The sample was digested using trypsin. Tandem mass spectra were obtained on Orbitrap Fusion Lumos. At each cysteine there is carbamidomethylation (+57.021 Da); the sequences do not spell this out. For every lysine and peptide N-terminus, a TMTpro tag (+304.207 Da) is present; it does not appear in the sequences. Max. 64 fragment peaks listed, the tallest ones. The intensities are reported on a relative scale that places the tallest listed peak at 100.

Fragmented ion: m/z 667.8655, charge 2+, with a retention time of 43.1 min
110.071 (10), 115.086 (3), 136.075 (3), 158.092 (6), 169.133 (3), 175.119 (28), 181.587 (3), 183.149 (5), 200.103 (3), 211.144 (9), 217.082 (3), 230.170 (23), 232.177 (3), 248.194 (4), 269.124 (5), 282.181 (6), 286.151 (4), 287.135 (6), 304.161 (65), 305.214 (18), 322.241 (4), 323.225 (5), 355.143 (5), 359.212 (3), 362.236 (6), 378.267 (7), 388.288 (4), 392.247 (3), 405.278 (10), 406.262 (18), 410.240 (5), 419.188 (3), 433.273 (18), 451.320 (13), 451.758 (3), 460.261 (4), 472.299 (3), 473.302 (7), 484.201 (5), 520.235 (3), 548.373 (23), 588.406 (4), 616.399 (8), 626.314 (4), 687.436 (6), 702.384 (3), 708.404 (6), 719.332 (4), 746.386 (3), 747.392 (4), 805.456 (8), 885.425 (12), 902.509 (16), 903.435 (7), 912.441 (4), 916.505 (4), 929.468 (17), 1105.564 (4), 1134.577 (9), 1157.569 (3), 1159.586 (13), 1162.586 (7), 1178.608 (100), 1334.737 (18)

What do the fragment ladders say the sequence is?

With m/z 667.8655 and charge 2+, the precursor has a neutral mass of 1333.716 Da.

y series read C-terminus first; origin at water plus a proton (19.018):
y1 175.119: +156.101 = R
y2 304.161: +129.042 = E
y3 419.188: +115.027 = D
y4 520.235: +101.047 = T
y6 719.332: +199.097 = a gap that fits A + Q (order open)
y8 929.468: +210.136 = a gap that fits L/I + P (order open)
Step from the last y ion to MH+: 405.26 = T with the terminal +304.21

b ions, from the N-terminus, starting at a proton (1.007):
b1 406.262: +405.255 = T with the terminal +304.21
b3 616.399: +210.137 = a gap that fits L/I + P (order open)
b4 687.436: +71.037 = A

b 687.436 plus y 520.235 differs from the neutral mass plus two protons by 128.06 = Q

These singly charged ions give only part of the sequence: T{210.137}AQTDER.

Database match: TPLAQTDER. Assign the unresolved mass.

PL weighs 210.137, for the gap of 210.137.
Peptide mass: 1333.716 Da (calculated).

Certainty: 99%
Interpreted peaks: [(158.092, "y1-NH3"), (175.119, "y1"), (282.181, "int PLA"), (286.151, "y2-H2O"), (287.135, "y2-NH3"), (304.161, "y2"), (305.214, "intact tag"), (378.267, "a1"), (406.262, "b1"), (410.240, "int PLAQ"), (419.188, "y3"), (520.235, "y4"), (588.406, "a3"), (616.399, "b3"), (626.314, "int PLAQTD"), (687.436, "b4"), (719.332, "y6"), (912.441, "y8-NH3"), (929.468, "y8")]